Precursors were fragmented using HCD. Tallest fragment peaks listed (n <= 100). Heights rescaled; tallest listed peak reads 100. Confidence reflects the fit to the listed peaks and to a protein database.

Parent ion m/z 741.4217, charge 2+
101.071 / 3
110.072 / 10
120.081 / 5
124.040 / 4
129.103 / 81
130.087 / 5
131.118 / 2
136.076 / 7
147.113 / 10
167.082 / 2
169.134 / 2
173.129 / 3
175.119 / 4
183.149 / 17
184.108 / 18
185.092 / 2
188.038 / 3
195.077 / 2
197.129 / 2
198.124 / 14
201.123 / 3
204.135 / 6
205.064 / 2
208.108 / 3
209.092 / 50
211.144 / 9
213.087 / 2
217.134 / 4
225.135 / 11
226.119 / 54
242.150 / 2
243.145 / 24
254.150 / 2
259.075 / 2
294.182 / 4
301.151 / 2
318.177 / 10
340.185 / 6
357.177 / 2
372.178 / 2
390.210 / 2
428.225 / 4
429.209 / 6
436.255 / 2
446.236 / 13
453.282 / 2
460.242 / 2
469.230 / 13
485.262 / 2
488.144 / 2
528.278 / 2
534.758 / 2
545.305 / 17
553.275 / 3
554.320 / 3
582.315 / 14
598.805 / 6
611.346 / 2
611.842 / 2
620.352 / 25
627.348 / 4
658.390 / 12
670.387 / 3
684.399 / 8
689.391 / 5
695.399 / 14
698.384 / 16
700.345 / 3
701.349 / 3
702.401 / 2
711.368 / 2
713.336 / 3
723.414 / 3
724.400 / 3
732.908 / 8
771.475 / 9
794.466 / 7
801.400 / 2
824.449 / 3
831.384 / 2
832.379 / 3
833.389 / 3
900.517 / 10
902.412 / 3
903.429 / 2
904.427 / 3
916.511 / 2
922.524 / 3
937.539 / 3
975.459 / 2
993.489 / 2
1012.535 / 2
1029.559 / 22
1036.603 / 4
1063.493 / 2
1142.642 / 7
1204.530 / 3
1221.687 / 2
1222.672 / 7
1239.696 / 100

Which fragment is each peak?
y1 147.113; y2 204.135; y3 318.177; y4 446.236; y5 545.305; y6 658.390; y7 771.475; y8 900.517; y9 1029.559; y10 1142.642; y11 1239.696; y11^2 620.352; y12^2 684.399; b2 243.145; b4 453.282; b6 711.368; b7 824.449; b8 937.539; b9 1036.603; y1-18 129.103; y1-17 130.087; y3-17 301.151; y4-18 428.225; y4-17 429.209; y5-17 528.278; y9-17 1012.535; y11-18 1221.687; y11-17 1222.672; y11-18^2 611.346; y11-17^2 611.842; b2-18 225.135; b2-17 226.119; b4-17 436.255; parent-17^2 732.908; internal PI-28 183.149; internal PI 211.144; internal PIE 340.185; internal IEE 372.178; internal PIEE 469.230; internal IEEI 485.262; internal PIEEI 582.315; internal PIEEII 695.399; Imm-Q 101.071

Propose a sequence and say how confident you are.
NKPIEEIIVQNGK - firm

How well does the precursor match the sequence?
The theoretical m/z is 741.4197, which gives an error of +2.6 ppm.